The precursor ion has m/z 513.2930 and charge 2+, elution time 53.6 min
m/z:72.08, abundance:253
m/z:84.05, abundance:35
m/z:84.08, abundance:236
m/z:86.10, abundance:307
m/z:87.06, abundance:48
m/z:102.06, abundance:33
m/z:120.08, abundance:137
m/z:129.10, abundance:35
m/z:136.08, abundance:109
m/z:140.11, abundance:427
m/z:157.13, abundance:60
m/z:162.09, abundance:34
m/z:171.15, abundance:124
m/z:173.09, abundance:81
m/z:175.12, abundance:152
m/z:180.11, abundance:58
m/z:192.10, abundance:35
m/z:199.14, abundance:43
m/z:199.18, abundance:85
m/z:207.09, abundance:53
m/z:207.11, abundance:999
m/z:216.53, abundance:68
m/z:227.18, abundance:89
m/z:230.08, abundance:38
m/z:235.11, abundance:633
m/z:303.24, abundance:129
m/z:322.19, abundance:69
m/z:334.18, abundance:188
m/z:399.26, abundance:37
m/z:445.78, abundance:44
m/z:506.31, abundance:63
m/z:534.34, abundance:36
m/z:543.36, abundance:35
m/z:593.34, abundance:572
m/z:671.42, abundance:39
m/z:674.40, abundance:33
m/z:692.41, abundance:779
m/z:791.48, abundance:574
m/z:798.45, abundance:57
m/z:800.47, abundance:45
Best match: SFVVSK(prop)FR
Certainty: 90%
Close rivals: none close
Mods: propionylation on K6
Matched intensity: 67%
Bonds covered: 6 of 7
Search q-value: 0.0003
Organism: Homo sapiens
Residues the ladder does not order: S1-F2
Peak identities: 72.08: Imm-V; 120.08: Imm-F; 171.15: internal VV-CO; 175.12: y1+; 199.14: internal VV; 207.11: a2+; 235.11: b2+; 322.19: y2+; 334.18: b3+; 506.31: y3+; 593.34: y4+; 674.40: y5-H2O+; 692.41: y5+; 791.48: y6+

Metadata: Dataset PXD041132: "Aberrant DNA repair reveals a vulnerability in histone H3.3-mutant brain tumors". The sample is from Homo sapiens. Sample details: strain: U2OS; material: cells (histone gel bands from total extract). The proteins underwent trypsin digestion. The fragmentation method was HCD, and the measurements were made on Q Exactive HF.